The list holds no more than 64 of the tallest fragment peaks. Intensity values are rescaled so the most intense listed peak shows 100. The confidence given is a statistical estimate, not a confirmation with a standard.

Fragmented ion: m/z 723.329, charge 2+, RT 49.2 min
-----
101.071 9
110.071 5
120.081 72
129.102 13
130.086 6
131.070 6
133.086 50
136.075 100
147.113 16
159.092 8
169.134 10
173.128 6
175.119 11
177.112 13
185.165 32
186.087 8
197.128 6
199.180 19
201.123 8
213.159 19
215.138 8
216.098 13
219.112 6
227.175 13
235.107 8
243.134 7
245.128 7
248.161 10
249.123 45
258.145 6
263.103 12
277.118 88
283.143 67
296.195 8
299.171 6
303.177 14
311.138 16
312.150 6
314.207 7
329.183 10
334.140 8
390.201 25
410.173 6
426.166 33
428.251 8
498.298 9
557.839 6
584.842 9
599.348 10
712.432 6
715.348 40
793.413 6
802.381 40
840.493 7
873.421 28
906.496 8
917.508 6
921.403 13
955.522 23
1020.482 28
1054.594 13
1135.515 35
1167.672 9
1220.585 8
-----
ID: YFDFASPWEQR - 99%
PTMs: none
Formula: C69H88N16O19
Calculated mass: 1444.6412 Da
Cleavages seen: 7 of 10
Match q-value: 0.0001
Neutral mass: 1444.643 Da
Stretches of unproven order: Y1-F2, P7-E9
Marked peaks:
-----
101.071 9 Q immonium
110.071 5 unknown
120.081 72 F immonium
129.102 13 unknown
130.086 6 unknown
131.070 6 unknown
133.086 50 unknown
136.075 100 Y immonium
147.113 16 unknown
159.092 8 W immonium
169.134 10 unknown
173.128 6 unknown
175.119 11 y1
177.112 13 unknown
185.165 32 unknown
186.087 8 unknown
197.128 6 unknown
199.180 19 unknown
201.123 8 unknown
213.159 19 unknown
215.138 8 unknown
216.098 13 unknown
219.112 6 int(FA)
227.175 13 unknown
235.107 8 int(FD-CO)
243.134 7 unknown
245.128 7 unknown
248.161 10 unknown
249.123 45 unknown
258.145 6 unknown
263.103 12 int(FD)
277.118 88 unknown
283.143 67 a2
296.195 8 unknown
299.171 6 unknown
303.177 14 y2
311.138 16 b2
312.150 6 unknown
314.207 7 unknown
329.183 10 unknown
334.140 8 int(DFA)
390.201 25 unknown
410.173 6 int(FDF)
426.166 33 b3
428.251 8 unknown
498.298 9 unknown
557.839 6 unknown
584.842 9 unknown
599.348 10 unknown
712.432 6 unknown
715.348 40 y5
793.413 6 unknown
802.381 40 y6
840.493 7 unknown
873.421 28 y7
906.496 8 unknown
917.508 6 unknown
921.403 13 unknown
955.522 23 unknown
1020.482 28 y8
1054.594 13 unknown
1135.515 35 y9
1167.672 9 unknown
1220.585 8 unknown
-----

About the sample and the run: The sample comes from Arabidopsis thaliana. The sample: material: anthers; time: flower stage 12-15; genotype: QQS overexpression (35S:QQS-GFP); extract: anti-GFP immunoprecipitation. The proteins underwent trypsin digestion. Acquisition details: instrument LTQ, fragmentation HCD.